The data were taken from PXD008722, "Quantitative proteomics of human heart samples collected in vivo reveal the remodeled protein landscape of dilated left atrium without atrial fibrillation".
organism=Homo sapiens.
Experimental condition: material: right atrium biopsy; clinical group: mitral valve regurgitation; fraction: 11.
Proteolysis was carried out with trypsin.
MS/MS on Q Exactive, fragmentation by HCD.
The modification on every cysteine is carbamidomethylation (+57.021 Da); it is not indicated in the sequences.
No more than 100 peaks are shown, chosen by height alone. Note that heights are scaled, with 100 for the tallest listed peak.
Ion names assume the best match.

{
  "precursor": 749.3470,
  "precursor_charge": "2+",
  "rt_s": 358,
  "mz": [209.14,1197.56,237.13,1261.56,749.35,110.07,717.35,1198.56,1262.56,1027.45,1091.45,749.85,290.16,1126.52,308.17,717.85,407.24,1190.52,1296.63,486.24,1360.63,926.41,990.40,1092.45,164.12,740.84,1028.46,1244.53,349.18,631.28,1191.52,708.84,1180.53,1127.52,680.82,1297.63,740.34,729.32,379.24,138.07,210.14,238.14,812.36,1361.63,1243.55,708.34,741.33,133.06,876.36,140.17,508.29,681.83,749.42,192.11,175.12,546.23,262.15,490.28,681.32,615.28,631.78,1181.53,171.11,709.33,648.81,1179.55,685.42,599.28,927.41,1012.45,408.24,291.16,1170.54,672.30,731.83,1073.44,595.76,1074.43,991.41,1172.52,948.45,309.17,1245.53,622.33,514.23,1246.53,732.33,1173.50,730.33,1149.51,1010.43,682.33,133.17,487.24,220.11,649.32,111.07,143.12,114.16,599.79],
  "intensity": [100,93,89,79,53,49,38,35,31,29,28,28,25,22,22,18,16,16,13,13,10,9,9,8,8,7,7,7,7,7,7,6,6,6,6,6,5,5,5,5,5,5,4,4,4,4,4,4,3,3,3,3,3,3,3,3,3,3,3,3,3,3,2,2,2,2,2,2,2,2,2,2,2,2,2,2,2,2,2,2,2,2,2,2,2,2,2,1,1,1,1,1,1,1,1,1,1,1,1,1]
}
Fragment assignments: y1 175.12 | y2 262.15 | y3 349.18 | y4 486.24 | y5 615.28 | y6 729.32 | y7 876.36 | y8 990.40 | y9 1091.45 | y9++ 546.23 | y10 1190.52 | y10++ 595.76 | y11 1261.56 | y11++ 631.28 | y12 1360.63 | y12++ 680.82 | b2 237.13 | b3 308.17 | b4 407.24 | b5 508.29 | b6 622.33 | b9 1012.45 | b10 1149.51 | y7-CH4SO 812.36 | y8-CH4SO 926.41 | y9-CH4SO 1027.45 | y9-H2O 1073.44 | y9-CH4SO++ 514.23 | y10-CH4SO 1126.52 | y10-H2O 1172.52 | y10-NH3 1173.50 | y11-CH4SO 1197.56 | y11-H2O 1243.55 | y11-NH3 1244.53 | y11-CH4SO++ 599.28 | y12-CH4SO 1296.63 | y12-CH4SO++ 648.81 | y12-NH3++ 672.30 | b3-H2O 290.16 | b5-H2O 490.28 | b9-CH4SO 948.45 | a2 209.14 | a4 379.24 | prec-CH4SO++ 717.35 | prec-H2O++ 740.34 | prec-NH3++ 740.84 | prec++ 749.35 | internal VA-CO 143.12 | internal VA 171.11 | immonium H 110.07 | immonium H iso1 111.07 | a2 iso1 210.14 | b2 iso1 238.14 | b3-H2O iso1 291.16 | b3 iso1 309.17 | b4 iso1 408.24 | y4 iso1 487.24 | y11-CH4SO++ iso1 599.79 | y11++ iso1 631.78 | y12-CH4SO++ iso1 649.32 | y12++ iso1 681.32 | prec-CH4SO++ iso1 717.85 | y6 iso1 730.33 | prec-NH3++ iso1 741.33 | prec++ iso1 749.85 | y8-CH4SO iso1 927.41 | y8 iso1 991.41 | y9-CH4SO iso1 1028.46 | y9 iso1 1092.45 | y10-CH4SO iso1 1127.52 | y10 iso1 1191.52 | y11-CH4SO iso1 1198.56 | y11-NH3 iso1 1245.53 | y11-NH3 iso2 1246.53 | y11 iso1 1262.56 | y12-CH4SO iso1 1297.63 | y12 iso1 1361.63
Best candidate: HVAVTNM[+15.9949]NEHSSR (confidence 0.99)
Mods: oxidation on M7; Elemental formula: C59H96N22O22S; Theoretical neutral mass: 1496.6790 Da; Explained intensity: 94%; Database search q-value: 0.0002; Measured neutral mass: 1496.679 Da